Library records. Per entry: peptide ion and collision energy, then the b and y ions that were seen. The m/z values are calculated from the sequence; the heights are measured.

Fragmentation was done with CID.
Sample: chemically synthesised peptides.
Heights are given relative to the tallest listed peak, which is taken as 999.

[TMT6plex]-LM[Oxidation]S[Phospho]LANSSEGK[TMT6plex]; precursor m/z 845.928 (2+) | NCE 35
343.254	280	b1
368.706	20	y5²⁺
376.276	549	y1
425.727	20	y6²⁺
433.297	789	y2
490.290	180	b2
517.788	30	y8²⁺
562.340	160	y3
601.287	160	y9²⁺
649.372	350	y4
657.288	230	b3
674.805	60	y10²⁺
736.404	629	y5
770.372	170	b4
850.447	220	y6
921.484	679	y7
955.452	360	b6
1034.568	999	y8
1042.484	60	b7
1129.516	30	b8
1201.566	120	y9
1258.559	140	b9
1315.580	80	b10
1348.602	100	y10

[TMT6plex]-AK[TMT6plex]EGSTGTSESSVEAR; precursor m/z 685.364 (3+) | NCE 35
246.156	230	y2
301.207	20	b1
329.736	40	b2²⁺
375.199	20	y3
394.258	170	b3²⁺
422.768	40	b4²⁺
466.284	80	b5²⁺
474.267	40	y4
516.808	80	b6²⁺
545.319	110	b7²⁺
561.299	40	y5
562.265	10	y11²⁺
595.843	110	b8²⁺
605.781	50	y12²⁺
634.292	20	y13²⁺
639.359	110	b9²⁺
648.331	180	y6
658.465	80	b2
703.880	290	b10²⁺
747.396	130	b11²⁺
777.374	80	y7
787.508	10	b3
790.912	230	b12²⁺
840.446	140	b13²⁺
864.406	90	y8
877.442	60	y15²⁺
904.968	999	b14²⁺
931.561	50	b5
940.486	150	b15²⁺
965.453	40	y9
1022.475	90	y10
1032.609	10	b6
1123.523	40	y11
1210.555	10	y12
1267.576	60	y13

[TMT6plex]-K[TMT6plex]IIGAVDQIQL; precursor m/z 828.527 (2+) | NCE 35
471.331	40	b5²⁺
501.303	10	y4
520.865	50	b6²⁺
578.379	519	b7²⁺
587.428	50	b1
642.408	659	b8²⁺
698.950	719	b9²⁺
700.512	50	b2
715.398	10	y6
762.979	999	b10²⁺
813.596	70	b3
870.618	20	b4
941.655	50	b5
956.541	10	y9
1040.723	80	b6
1155.750	110	b7
1283.809	60	b8
1396.893	110	b9

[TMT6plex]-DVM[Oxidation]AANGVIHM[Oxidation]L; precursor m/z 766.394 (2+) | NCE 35
279.137	53	y2
345.197	105	b1
416.196	421	y3
444.266	53	b2
529.280	158	y4
591.301	53	b3
627.329	736	b10²⁺
628.349	473	y5
662.338	53	b4
685.370	53	y6
700.847	631	b11²⁺
733.375	210	b5
847.418	105	b6
904.440	105	b7
1003.508	579	b8
1116.592	999	b9
1187.591	53	y11
1253.651	53	b10

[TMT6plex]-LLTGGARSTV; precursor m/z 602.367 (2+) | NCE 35
219.134	30	y2
343.254	509	b1
449.787	539	b7²⁺
456.338	390	b2
462.267	50	y4
493.303	140	b8²⁺
533.304	20	y5
543.827	260	b9²⁺
557.386	280	b3
590.326	40	y6
614.407	110	b4
647.347	320	y7
671.429	260	b5
742.466	310	b6
748.395	679	y8
861.479	999	y9

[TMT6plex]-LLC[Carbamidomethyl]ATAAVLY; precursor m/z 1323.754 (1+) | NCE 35
456.338	20	b2
616.369	40	b3
687.406	60	b4
788.454	120	b5
859.491	210	b6
930.528	559	b7
1029.596	999	b8
1142.681	779	b9

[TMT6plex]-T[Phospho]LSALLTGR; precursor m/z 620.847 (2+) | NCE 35
175.119	40	y1
232.140	60	y2
315.700	60	y6²⁺
333.188	140	y3
411.184	370	b1
415.758	10	y8²⁺
446.272	250	y4
524.268	80	b2
559.356	230	y5
630.393	250	y6
682.337	90	b4
717.425	430	y7
795.422	210	b5
830.509	999	y8
908.506	180	b6
1066.575	30	b8

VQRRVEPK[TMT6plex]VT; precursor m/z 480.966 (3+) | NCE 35
219.134	20	y2
228.134	30	b2
270.672	160	b4²⁺
320.206	80	b5²⁺
337.226	40	y4²⁺
384.235	30	b3
384.727	999	b6²⁺
401.747	30	y5²⁺
433.254	20	b7²⁺
451.281	20	y6²⁺
529.332	60	y7²⁺
540.336	10	b4
576.392	40	y3
607.383	30	y8²⁺
611.883	120	b8²⁺
639.405	50	b5
661.417	20	b9²⁺
671.412	30	y9²⁺
673.445	559	y4
768.448	30	b6
802.487	20	y5
865.500	10	b7
901.556	20	y6

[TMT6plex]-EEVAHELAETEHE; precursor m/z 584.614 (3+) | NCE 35
285.119	120	y2
359.213	20	b1
398.214	340	b5²⁺
414.162	20	y3
462.735	999	b6²⁺
479.212	30	y8²⁺
488.255	140	b2
515.210	220	y4
519.277	340	b7²⁺
547.741	230	y9²⁺
554.795	370	b8²⁺
587.324	30	b3
619.317	160	b9²⁺
632.794	40	y11²⁺
644.252	110	y5
658.361	430	b4
669.841	50	b10²⁺
697.315	110	y12²⁺
715.289	300	y6
734.362	160	b11²⁺
795.420	40	b5
802.891	70	b12²⁺
828.373	320	y7
924.462	10	b6
957.416	170	y8

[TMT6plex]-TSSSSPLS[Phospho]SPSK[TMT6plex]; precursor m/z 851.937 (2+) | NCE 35
331.218	80	b1
376.276	170	y1
418.250	160	b2
463.308	100	y2
464.241	20	y6²⁺
505.282	130	b3
556.284	20	y8²⁺
560.361	509	y3
592.314	170	b4
599.800	70	y9²⁺
643.316	40	y10²⁺
647.393	999	y4
679.346	539	b5
686.832	220	y11²⁺
776.399	240	b6
814.391	150	y5
889.483	190	b7
927.475	250	y6
1024.528	220	y7
1056.481	20	b8
1111.560	60	y8
1143.513	60	b9
1198.592	40	y9
1240.566	40	b10
1285.624	20	y10
1327.598	40	b11
1372.656	10	y11

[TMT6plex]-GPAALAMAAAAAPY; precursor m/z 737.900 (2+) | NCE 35
279.134	500	y2
350.171	78	y3
421.208	31	y4
492.245	219	y5
526.319	31	b4
563.282	999	y6
639.403	172	b5
710.440	62	b6
765.360	16	y8
836.397	109	y9
912.517	16	b8
983.555	328	b9
1054.592	31	b10
1125.629	140	b11
1196.666	937	b12

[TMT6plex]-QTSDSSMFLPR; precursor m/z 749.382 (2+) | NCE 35
272.172	60	y2
358.229	200	b1
385.256	40	y3
459.276	70	b2
532.324	70	y4
546.308	40	b3
570.771	110	y10²⁺
661.335	919	b4
663.365	80	y5
835.399	100	b6
837.429	999	y7
952.456	70	y8
966.440	210	b7
1039.488	150	y9
1113.508	270	b8
1140.535	340	y10
1226.592	290	b9
1323.645	60	b10

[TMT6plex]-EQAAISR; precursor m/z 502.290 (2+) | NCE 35
175.119	250	y1
262.151	50	y2
323.188	10	y6²⁺
359.213	280	b1
375.235	90	y3
446.272	110	y4
487.271	410	b2
517.309	140	y5
558.308	310	b3
629.346	999	b4
645.368	400	y6
742.430	839	b5
829.462	480	b6